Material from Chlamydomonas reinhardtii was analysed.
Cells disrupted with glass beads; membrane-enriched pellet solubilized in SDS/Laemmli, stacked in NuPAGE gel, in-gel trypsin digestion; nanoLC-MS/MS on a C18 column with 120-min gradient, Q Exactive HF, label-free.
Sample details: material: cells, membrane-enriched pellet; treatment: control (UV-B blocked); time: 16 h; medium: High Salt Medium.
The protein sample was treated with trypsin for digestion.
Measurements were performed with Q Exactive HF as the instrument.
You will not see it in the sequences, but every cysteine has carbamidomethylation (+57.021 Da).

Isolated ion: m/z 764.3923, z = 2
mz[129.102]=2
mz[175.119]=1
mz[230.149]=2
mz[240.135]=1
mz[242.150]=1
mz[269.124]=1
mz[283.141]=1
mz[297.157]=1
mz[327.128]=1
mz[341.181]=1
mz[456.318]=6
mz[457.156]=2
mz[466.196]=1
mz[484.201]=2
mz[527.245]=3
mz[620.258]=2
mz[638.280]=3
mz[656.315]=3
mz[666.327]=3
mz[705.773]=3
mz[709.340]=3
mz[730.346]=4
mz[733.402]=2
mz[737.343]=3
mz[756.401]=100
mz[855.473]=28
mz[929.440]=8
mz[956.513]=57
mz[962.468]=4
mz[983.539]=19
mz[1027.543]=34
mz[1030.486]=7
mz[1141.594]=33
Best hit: VGTENATVPAQVGER
Probability correct: 90%
Modifications: none; Formula: C63H106N20O24; Monoisotopic mass: 1526.7689 Da; Error: +0.8 ppm; Intensity explained: 77%; Protein's organism: Chlamydomonas reinhardtii; Neutral mass: 1526.770 Da
Peak labels:
| m/z | ion |
|---|---|
| 175.119 | y1 |
| 756.401 | y7 |
| 855.473 | y8 |
| 956.513 | y9 |
| 1027.543 | y10 |
| 1141.594 | y11 |
| 240.135 | b3-H2O |
| 484.201 | b5-NH3 |
| 129.102 | a2 |
| 230.149 | a3 |
| 297.157 | internal PAQ |